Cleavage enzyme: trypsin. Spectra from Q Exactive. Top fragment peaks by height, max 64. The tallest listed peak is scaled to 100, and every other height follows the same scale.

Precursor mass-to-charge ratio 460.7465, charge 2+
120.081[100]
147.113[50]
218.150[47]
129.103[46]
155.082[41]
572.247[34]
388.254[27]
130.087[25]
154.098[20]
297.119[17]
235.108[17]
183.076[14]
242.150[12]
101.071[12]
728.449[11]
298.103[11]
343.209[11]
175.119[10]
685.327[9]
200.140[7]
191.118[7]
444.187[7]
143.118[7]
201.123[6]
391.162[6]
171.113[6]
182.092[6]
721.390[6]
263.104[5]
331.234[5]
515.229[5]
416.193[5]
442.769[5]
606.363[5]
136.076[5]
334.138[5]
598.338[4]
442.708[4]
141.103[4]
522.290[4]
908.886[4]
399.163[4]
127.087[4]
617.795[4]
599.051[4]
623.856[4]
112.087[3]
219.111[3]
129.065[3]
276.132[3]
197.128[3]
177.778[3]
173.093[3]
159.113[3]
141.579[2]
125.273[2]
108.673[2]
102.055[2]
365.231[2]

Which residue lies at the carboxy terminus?
Lysine, i.e. K.

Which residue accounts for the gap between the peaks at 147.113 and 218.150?
A residue mass of 71.037, that of alanine (A), matches the observed gap of 71.037.

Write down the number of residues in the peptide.
The peptide has 9 residues.

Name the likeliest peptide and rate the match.
QADFAGLAK - 0.99

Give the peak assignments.
ion	m/z
a1+	101.07
imm(F)	120.08
int AG	129.07
y1-H2O+	129.10
y1-NH3+	130.09
int GL-CO	143.12
y1+	147.11
int GL	171.11
b2-H2O+	182.09
b2-NH3+	183.08
int FA-CO	191.12
y2-H2O+	200.14
y2-NH3+	201.12
y2+	218.15
int FA	219.11
int DF-CO	235.11
int AGL	242.15
int DF	263.10
int FAG	276.13
b3-H2O+	297.12
b3-NH3+	298.10
y3+	331.23
int ADF	334.14
y4+	388.25
int DFAG	391.16
b4-H2O+	444.19
b5-H2O+	515.23
b6-H2O+	572.25
y6+	606.36
b7-H2O+	685.33
y7+	721.39

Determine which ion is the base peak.
The peak at m/z 120.081 is assigned to imm(F), which represents the immonium ion of phenylalanine.

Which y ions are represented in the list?
y1, y2, y3, y4, y6 and y7.

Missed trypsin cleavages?
No missed sites.